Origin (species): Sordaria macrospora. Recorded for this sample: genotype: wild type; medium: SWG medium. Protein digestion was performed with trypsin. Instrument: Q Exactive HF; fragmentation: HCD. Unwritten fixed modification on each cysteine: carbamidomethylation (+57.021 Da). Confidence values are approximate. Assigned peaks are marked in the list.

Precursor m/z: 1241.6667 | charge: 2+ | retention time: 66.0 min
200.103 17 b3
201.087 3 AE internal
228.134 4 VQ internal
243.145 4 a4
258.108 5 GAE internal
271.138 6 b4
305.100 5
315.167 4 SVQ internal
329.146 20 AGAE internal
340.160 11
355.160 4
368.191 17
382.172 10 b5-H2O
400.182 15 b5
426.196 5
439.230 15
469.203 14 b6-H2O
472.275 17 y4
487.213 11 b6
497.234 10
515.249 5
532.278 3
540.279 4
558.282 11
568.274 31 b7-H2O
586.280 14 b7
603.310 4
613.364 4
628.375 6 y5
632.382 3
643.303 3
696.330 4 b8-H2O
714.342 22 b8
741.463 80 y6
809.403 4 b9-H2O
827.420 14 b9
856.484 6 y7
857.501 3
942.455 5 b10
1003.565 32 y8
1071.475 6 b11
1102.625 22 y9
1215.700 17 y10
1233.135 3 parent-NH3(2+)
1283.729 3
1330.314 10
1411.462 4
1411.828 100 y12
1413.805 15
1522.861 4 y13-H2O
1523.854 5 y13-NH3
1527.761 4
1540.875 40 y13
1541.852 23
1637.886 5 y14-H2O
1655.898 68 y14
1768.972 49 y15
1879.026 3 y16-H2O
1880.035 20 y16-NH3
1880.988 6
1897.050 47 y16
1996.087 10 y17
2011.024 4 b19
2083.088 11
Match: AAGAESVQIDEPVLVFDLRPEVK - almost certain
Molecular formula: C111H180N28O36 | Error: +3.0 ppm | Bonds covered: 16 of 22 | Protein match: 5-methyltetrahydropteroyltriglutamate--homocysteine S-methyltransferase (SMACR_05345, A0A8S8ZWH3) | Position in protein: 200-222 | Organism: Sordaria macrospora | Measured neutral mass: 2481.319 Da